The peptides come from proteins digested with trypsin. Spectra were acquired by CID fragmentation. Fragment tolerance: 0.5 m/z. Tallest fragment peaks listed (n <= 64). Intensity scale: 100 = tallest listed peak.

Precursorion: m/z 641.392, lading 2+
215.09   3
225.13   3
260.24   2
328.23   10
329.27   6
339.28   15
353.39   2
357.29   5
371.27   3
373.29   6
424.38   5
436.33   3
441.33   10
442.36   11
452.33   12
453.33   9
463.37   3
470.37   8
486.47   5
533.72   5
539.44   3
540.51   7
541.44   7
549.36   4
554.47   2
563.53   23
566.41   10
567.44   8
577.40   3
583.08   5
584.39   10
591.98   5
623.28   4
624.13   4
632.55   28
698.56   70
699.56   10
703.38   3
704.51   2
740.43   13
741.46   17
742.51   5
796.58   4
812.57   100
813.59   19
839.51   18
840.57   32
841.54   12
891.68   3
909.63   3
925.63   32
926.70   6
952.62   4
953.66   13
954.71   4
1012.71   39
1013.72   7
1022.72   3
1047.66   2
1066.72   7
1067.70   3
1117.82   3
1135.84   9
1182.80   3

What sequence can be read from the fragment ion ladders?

The precursor appears at m/z 641.392 with charge 2+; its neutral mass is 1280.769 Da.

Here is the y series, read from the C-terminus and starting from water plus a proton (19.018):
y2 260.24: +241.22 = maybe K/Q + L/I; order not shown
y3 373.29: +113.05 = L/I
y4 486.47: +113.18 = L/I
y6 698.56: +212.09 = maybe D + P, or L/I + V; order not shown
y7 812.57: +114.01 = N
y8 925.63: +113.06 = L/I
y9 1012.71: +87.08 = S
y11 1182.80: +170.09 = maybe A + V, or G + L/I; order not shown
From the end of the y ladder to the whole peptide (MH+): 98.98 = V

For the b series, read from the N-terminus and start from a proton (1.007):
b? 357.29: +356.28 = a stretch that the mass alone does not identify
b? 470.37: +113.08 = L/I
b? 584.39: +114.02 = N
b? 796.58: +212.19 = maybe D + P, or L/I + V; order not shown
b? 909.63: +113.05 = L/I
b? 1022.72: +113.09 = L/I
b? 1135.84: +113.12 = L/I
Remaining mass between the last b ion and MH+ - H2O: 127.93 = K/Q

Partial sequence: V[gap 170.09]SLN[gap 212.19]LLL(K/Q). Read L as L or I.

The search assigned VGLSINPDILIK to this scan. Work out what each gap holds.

The gap of 170.09 is GL, calculated 170.106.
The gap of 212.19 is PD, calculated 212.080.
The peptide's calculated mass is 1280.770 Da.

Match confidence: secure, 99%
Annotated peaks:
m/z 260.24: y2
m/z 339.28: b4-18
m/z 357.29: b4
m/z 373.29: y3
m/z 442.36: a5
m/z 452.33: b5-18
m/z 463.37: y8(2+)
m/z 470.37: b5
m/z 486.47: y4
m/z 563.53: y10(2+)
m/z 566.41: b6-18
m/z 584.39: b6
m/z 591.98: y11(2+)
m/z 632.55: precursor-18(2+)
m/z 698.56: y6
m/z 699.56: y6 iso1
m/z 796.58: b8
m/z 812.57: y7
m/z 813.59: y7 iso1
m/z 891.68: b9-18
m/z 909.63: b9
m/z 925.63: y8
m/z 926.70: y8 iso1
m/z 1012.71: y9
m/z 1013.72: y9 iso1
m/z 1022.72: b10
m/z 1117.82: b11-18
m/z 1135.84: b11
m/z 1182.80: y11